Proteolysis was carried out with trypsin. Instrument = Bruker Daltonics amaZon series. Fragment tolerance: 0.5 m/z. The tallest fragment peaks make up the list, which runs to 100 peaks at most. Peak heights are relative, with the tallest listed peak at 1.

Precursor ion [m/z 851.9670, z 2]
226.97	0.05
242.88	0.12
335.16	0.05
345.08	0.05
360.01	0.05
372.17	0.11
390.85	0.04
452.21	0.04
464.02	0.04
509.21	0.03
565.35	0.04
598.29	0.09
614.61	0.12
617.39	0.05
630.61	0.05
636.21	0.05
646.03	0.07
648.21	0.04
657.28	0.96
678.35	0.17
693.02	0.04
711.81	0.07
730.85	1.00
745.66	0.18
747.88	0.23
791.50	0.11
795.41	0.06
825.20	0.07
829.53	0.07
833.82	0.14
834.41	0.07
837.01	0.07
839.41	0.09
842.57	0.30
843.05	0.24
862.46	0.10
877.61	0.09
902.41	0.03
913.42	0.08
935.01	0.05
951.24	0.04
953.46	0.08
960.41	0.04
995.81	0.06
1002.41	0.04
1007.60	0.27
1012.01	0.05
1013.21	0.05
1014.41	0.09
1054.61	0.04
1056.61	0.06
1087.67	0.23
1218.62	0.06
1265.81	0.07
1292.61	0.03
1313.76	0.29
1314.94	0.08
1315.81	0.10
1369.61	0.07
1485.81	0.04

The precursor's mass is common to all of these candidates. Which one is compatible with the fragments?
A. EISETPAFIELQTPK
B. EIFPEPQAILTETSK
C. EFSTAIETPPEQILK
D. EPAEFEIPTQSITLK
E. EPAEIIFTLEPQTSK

Which one? B, EIFPEPQAILTETSK.

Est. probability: 0.99
What each peak is:
335.16  y3+
372.17  b3-H2O+
565.35  y5+
598.29  b5-H2O+
657.28  y12++
678.35  y6+
730.85  y13++
791.50  y7+
842.57  precursor-H2O++
862.46  y8+
1007.60  b9-H2O+
1087.67  y10+
1313.76  y12+
1314.94  y12+ M+1